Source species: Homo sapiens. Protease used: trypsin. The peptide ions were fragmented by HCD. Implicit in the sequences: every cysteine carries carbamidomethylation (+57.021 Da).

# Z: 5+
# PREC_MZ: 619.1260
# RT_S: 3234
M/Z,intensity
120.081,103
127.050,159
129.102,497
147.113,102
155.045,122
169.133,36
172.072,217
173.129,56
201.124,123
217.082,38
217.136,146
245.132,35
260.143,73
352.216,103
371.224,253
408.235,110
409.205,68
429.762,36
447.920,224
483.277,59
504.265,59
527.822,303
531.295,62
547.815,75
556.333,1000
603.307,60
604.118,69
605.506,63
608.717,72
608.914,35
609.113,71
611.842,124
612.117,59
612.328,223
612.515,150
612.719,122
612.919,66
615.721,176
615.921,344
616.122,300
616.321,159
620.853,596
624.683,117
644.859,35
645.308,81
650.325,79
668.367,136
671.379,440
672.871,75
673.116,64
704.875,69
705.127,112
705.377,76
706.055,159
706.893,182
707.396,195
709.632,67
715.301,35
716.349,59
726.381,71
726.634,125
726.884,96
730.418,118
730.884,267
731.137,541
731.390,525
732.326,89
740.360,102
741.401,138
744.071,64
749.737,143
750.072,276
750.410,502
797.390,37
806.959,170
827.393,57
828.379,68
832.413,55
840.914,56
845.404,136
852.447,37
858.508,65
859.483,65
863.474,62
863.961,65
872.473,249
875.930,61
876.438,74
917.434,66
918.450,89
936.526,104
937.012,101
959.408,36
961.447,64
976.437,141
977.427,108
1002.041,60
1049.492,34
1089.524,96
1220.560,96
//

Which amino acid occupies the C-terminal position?
That is lysine (K).

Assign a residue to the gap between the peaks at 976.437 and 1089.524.
The interval measures 113.087 and matches leucine or isoleucine (L/I), residue mass 113.084.

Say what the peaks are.
y1 (147.113), y6 (730.418), y7 (858.508), y7++ (429.762), y9++ (527.822), y9+++ (352.216), y10++ (556.333), y10+++ (371.224), y11++ (620.853), y12++ (671.379), y12+++ (447.920), y13++ (706.893), y14++ (750.410), y15++ (806.959), y16++ (872.473), y17++ (936.526), y17+++ (624.683), y18++ (1002.041), y18+++ (668.367), y19+++ (706.055), y20+++ (749.737), b2 (172.072), b7 (732.326), b8 (845.404), b9 (976.437), b10 (1089.524), b11 (1220.560), b13++ (740.360), b16++ (875.930), y1-H2O (129.102), y10-NH3++ (547.815), y11-H2O++ (611.842), y14-H2O++ (741.401), y16-H2O++ (863.474), y16-NH3++ (863.961), b2-NH3 (155.045), b8-H2O (827.393), b8-NH3 (828.379), b9-NH3 (959.408), parent-NH3^5 (615.721), int. SL-CO (173.129), int. SL (201.124), int. SE (217.082), int. LM-CO (217.136), int. LM (245.132), int. MK (260.143), int. MIMK (504.265), parent-NH3^5 iso1 (615.921), parent-NH3^5 iso2 (616.122), parent-NH3^5 iso3 (616.321), y13++ iso1 (707.396), y20+++ iso1 (750.072), b16++ iso1 (876.438)

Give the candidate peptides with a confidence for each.
GNSEEKSLMIMKMISATEGPVKAREVQK, 99%

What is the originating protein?
MTOR-associated protein MEAK7 (MEAK7, Q6P9B6), residues 101 to 128.